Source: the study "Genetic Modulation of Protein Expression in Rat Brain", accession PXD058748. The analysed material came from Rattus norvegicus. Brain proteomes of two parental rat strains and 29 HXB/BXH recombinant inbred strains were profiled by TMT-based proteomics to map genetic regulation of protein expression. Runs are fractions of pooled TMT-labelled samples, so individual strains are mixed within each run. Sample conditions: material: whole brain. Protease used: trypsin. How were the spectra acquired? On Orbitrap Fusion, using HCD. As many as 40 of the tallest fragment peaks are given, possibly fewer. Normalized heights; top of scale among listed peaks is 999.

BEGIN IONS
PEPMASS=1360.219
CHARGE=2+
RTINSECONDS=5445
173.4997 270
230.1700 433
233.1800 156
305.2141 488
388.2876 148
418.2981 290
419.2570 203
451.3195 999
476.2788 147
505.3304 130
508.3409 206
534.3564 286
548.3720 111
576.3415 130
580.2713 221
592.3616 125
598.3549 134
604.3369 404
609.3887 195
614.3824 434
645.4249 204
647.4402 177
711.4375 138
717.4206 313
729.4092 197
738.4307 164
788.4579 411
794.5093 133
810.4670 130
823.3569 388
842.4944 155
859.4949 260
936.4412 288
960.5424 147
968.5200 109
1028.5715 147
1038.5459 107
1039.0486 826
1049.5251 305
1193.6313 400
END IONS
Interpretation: (tmtpro)-NGQLAATVETAGDSELFLM(ox)K(tmtpro)
Estimated confidence: 0.90
Molecular formula: C106[13C]14H197N25[15N]4O39S | Monoisotopic mass: 2718.4395 Da | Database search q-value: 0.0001 | Order taken from the database: V8-F17
Fragment ions: {"cleaved tag": 305.2141, "b_1": 419.2570, "y_1": 451.3195, "b_2": 476.2788, "y_2-CH4SO": 534.3564, "a_3": 576.3415, "y_2": 598.3549, "b_3": 604.3369, "y_3-CH4SO": 647.4402, "y_3": 711.4375, "b_4": 717.4206, "b_5": 788.4579, "y_4-CH4SO": 794.5093, "b_6": 859.4949, "b_7": 960.5424}